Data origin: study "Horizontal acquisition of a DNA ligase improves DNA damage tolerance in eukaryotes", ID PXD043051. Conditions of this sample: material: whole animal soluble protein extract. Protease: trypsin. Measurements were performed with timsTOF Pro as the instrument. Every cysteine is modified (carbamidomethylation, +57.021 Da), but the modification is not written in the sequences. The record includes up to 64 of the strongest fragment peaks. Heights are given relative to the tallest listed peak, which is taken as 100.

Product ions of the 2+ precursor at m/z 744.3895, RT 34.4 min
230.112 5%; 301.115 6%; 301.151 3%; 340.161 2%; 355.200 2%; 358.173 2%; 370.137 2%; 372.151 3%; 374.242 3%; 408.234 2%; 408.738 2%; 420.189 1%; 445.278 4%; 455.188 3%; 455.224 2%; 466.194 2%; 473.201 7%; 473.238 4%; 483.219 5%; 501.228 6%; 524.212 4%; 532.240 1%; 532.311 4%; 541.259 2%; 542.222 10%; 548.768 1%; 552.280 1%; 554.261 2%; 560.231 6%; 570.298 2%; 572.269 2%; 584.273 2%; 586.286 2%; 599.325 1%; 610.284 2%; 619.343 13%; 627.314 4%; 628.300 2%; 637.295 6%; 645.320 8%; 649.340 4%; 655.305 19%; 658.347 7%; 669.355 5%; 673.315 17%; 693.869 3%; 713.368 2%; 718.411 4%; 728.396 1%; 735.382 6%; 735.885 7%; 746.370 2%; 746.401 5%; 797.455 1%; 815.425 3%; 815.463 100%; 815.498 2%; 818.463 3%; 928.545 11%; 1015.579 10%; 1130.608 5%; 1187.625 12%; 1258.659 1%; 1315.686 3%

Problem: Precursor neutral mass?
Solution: Evaluating 2 × (m/z − 1.00728) gives 1486.764 Da.

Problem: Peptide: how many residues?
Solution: Residues: 17.

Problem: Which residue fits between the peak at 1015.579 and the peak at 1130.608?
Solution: The gap is 115.029, which matches aspartate (D), residue mass 115.027.

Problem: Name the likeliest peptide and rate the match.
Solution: TAGAGDSLPVSSAGAVK
Reliability: almost certain, 99%

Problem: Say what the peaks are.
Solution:
| m/z | ion |
|---|---|
| 230.11 | b3 |
| 301.12 | int GAGD |
| 301.15 | b4 |
| 340.16 | b5-H2O |
| 358.17 | b5 |
| 374.24 | y4 |
| 408.23 | y9^2+ |
| 445.28 | y5 |
| 455.19 | b6-H2O |
| 473.20 | b6 |
| 532.24 | a7 |
| 532.31 | y6 |
| 542.22 | b7-H2O |
| 560.23 | b7 |
| 619.34 | y7 |
| 645.32 | a8 |
| 649.34 | y15-H2O^2+ |
| 655.31 | b8-H2O |
| 658.35 | y15^2+ |
| 673.32 | b8 |
| 693.87 | y16^2+ |
| 718.41 | y8 |
| 735.38 | precursor-H2O^2+ |
| 735.89 | precursor-NH3^2+ |
| 797.46 | y9-H2O |
| 815.46 | y9 |
| 928.55 | y10 |
| 1015.58 | y11 |
| 1130.61 | y12 |
| 1187.63 | y13 |
| 1258.66 | y14 |
| 1315.69 | y15 |

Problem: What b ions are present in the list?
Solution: b3, b4, b5, b6, b7 and b8.

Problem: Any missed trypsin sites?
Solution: No missed cleavages.

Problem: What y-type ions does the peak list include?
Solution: y4, y5, y6, y7, y8, y9, y10, y11, y12, y13, y14, y15 and y16.